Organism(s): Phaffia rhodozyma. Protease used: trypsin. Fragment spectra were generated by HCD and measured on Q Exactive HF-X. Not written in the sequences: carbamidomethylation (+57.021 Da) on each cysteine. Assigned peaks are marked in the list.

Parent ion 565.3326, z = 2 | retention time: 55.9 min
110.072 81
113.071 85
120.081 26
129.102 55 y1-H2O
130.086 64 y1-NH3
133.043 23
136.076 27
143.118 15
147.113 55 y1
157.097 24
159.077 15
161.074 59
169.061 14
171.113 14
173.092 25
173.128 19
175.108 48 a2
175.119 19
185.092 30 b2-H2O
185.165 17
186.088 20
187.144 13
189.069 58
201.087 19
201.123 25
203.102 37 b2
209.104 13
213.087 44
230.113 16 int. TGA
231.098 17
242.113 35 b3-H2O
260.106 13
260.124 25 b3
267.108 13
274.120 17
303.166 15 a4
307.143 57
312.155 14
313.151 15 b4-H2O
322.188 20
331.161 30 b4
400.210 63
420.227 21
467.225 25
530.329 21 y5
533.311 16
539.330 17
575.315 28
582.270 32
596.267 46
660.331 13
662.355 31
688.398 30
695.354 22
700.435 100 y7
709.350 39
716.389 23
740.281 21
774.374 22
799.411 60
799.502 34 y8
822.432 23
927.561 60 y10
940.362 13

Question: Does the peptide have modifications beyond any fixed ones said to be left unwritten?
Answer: No modification to report.

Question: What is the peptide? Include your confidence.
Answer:
  TTGAVGLANVVK | confident, 99%

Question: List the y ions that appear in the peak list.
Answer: y1, y5, y7, y8 and y10.

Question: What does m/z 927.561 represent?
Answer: Peak m/z 927.561 -> y10: the last 10 residues (GAVGLANVVK), charge 1+.

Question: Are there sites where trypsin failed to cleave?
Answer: Zero missed sites.

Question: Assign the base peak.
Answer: The signal at m/z 700.435 corresponds to y7, namely the last 7 residues (GLANVVK), charge 1+.